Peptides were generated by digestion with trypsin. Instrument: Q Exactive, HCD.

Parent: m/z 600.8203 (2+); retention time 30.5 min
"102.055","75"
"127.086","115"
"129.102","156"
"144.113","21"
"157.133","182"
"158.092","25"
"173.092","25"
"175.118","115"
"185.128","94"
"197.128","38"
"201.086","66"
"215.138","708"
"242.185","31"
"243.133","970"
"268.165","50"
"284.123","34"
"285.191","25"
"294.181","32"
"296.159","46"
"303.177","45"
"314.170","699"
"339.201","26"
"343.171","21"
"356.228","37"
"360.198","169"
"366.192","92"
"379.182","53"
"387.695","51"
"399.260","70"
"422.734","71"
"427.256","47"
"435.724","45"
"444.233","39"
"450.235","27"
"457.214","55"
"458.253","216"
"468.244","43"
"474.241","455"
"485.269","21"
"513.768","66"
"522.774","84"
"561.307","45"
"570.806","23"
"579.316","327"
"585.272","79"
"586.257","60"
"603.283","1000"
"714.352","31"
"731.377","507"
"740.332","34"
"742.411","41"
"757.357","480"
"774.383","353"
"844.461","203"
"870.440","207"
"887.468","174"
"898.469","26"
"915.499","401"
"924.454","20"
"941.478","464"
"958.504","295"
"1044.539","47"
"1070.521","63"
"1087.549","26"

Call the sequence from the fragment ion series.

Precursor m/z 600.8203, charge 2+, neutral mass 1199.626 Da.

y series read C-terminus first; origin at water plus a proton (19.018):
y1 175.118: +156.100 = R
y 303.177: +128.059 = a gap consistent with Q, or A + G
y 360.198: +57.021 = G
y 474.241: +114.043 = N
y 603.283: +129.042 = E
y 774.383: +171.100 = K(+43.01)
y 887.468: +113.085 = L/I
y 958.504: +71.036 = A
y 1087.549: +129.045 = E
Going from the last y ion to the whole peptide (MH+): 113.08 = L/I

b-ion series, N-terminus onward, starting at 1.007 (a proton):
b2 243.133: +242.126 = a gap consistent with E + L/I, or K + N
b3 314.170: +71.037 = A
b4 427.256: +113.086 = L/I
b 898.469: +471.213 = an unresolved gap
From the last b ion to the whole peptide (MH+, less water): 284.15 = a gap consistent with Q + R

Sequence with mass gaps: LEALK[Carbamyl]ENG{128.059}R. L = Leu or Ile.

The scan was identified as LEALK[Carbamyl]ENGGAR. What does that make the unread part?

The gap of 128.059 is GA, calculated 128.059.
Peptide mass: 1199.626 Da (calculated).

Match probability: 90%
Peak assignments:
- 603.283: y6+
- 243.133: b2+
- 215.138: a2+
- 314.170: b3+
- 757.357: y7-NH3+
- 941.478: y9-NH3+
- 474.241: y5+
- 774.383: y7+
- 958.504: y9+
- 870.440: y8-NH3+
- 157.133: int. AL-CO
- 887.468: y8+
- 360.198: y4+
- 175.118: y1+
- 185.128: int. AL
- 585.272: y6-H2O+
- 102.055: immonium E
- 399.260: a4+
- 201.086: int. EA
- 513.768: b10++
- 1070.521: y10-NH3+
- 586.257: y6-NH3+
- 457.214: y5-NH3+
- 379.182: y7-NH3++
- 387.695: y7++
- 427.256: b4+
- 296.159: b3-H2O+
- 303.177: y3+
- 435.724: y8-NH3++
- 444.233: y8++
- 356.228: int. ALK[Carbamyl]
- 1087.549: y10+
- 898.469: b8+
- 173.092: int. EA-CO
- 158.092: y1-NH3+
- 285.191: int. LK[Carbamyl]
- 343.171: y4-NH3+
- 485.269: int. EALK[Carbamyl]